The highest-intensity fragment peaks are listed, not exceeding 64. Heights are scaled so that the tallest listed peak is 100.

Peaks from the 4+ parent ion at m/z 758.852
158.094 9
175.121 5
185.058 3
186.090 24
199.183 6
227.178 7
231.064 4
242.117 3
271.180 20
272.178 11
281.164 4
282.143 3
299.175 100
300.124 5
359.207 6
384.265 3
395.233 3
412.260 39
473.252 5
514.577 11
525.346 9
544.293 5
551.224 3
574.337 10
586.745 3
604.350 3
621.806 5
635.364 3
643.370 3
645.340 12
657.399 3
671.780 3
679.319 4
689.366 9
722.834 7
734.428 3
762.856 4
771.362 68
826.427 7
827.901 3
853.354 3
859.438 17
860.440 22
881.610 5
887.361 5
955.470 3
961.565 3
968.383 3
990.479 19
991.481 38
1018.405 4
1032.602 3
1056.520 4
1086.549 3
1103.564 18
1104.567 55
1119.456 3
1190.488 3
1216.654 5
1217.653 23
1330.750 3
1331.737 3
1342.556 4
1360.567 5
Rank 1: DDGSFEHVMTASTIPSDWTEHN(deam)GSAALR
Assignment confidence: confident
Formula: C128H190N36O48S
Theoretical neutral mass: 3031.3254 Da
Share of listed intensity explained: 30%
Neutral mass: 3031.379 Da
Order not shown by the fragments: G3-V8, S12-T13, G23-L27
Fragment ions: 158.094 [y1-NH3], 175.121 [y1], 231.064 [b2], 271.180 [y2-NH3], 300.124 [internal-PSD], 514.577 [y14 3+], 551.224 [b10-H2O 2+], 574.337 [y6], 586.745 [b11-H2O 2+], 621.806 [y11 2+], 679.319 [y12 2+], 689.366 [y7], 722.834 [y13 2+], 762.856 [y14-NH3 2+], 771.362 [y14 2+], 826.427 [y8], 827.901 [y15 2+], 887.361 [b8], 955.470 [y9], 1018.405 [b9], 1056.520 [y10], 1119.456 [b10], 1190.488 [b11], 1360.567 [b13-H2O]

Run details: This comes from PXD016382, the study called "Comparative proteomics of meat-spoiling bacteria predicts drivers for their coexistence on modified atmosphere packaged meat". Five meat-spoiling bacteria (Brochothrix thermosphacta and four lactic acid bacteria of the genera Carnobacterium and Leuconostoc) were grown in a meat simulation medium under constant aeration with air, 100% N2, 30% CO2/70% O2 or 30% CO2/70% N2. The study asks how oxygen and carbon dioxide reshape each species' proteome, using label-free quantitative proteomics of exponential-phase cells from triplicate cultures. The sample: material: bacterial cells; medium: meat simulation medium; time: exponential growth phase. Proteins were digested with trypsin. Instrument and fragmentation method: Q Exactive HF-X, HCD.